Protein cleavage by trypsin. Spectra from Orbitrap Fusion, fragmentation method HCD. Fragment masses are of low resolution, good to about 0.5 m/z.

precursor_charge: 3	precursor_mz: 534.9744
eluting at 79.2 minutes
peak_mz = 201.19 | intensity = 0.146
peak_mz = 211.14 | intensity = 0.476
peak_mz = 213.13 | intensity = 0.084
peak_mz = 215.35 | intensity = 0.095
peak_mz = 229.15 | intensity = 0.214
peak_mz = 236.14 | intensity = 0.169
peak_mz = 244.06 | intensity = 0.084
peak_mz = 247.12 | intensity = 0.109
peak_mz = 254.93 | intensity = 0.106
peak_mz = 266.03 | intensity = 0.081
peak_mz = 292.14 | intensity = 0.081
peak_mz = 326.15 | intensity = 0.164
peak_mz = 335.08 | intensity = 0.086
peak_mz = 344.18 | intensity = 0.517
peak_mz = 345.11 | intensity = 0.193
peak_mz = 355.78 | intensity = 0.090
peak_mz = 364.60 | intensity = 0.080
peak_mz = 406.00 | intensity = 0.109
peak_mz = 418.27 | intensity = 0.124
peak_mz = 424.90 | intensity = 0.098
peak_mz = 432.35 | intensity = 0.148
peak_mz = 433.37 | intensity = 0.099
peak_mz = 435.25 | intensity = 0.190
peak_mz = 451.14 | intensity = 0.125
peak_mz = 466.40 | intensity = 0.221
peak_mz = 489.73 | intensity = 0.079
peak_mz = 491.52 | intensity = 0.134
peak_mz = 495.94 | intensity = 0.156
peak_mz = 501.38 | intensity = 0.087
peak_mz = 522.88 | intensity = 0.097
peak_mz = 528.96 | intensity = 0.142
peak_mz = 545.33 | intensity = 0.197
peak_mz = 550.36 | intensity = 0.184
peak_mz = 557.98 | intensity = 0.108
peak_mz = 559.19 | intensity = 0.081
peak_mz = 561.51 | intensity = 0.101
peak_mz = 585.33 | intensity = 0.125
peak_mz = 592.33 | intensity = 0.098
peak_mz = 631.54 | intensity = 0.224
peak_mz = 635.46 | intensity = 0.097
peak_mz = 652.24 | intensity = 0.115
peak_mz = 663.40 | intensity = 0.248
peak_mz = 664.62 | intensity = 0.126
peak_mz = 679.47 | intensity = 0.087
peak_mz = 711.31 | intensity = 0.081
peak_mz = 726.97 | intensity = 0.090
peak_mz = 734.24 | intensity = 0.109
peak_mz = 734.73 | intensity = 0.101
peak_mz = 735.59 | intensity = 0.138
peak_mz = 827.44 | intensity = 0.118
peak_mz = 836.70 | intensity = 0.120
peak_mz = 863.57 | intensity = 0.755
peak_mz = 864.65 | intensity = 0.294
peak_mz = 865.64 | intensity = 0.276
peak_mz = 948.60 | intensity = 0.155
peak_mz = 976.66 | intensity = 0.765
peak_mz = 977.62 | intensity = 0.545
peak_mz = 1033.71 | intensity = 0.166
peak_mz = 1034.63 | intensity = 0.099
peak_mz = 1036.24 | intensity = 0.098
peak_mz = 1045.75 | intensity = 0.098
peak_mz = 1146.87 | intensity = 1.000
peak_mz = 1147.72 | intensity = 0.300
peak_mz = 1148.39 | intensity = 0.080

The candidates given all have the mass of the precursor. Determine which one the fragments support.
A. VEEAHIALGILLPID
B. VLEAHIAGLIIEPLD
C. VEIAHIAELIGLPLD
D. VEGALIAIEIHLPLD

C, sequence VEIAHIAELIGLPLD. Counting the matched b and y ions gives 9 for A, 8 for B, 13 for C and 7 for D.

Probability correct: 0.99
Fragment annotation: 247.12 = y2, 344.18 = y3, 631.54 = y12++, 229.15 = b2, 550.36 = b5, 663.40 = b6, 863.57 = b8, 432.35 = b8++, 976.66 = b9, 545.33 = b10++, 1146.87 = b11, 735.59 = b14++, 211.14 = b2-H2O, 201.19 = a2, 864.65 = b8 M+1, 977.62 = b9 M+1, 1147.72 = b11 M+1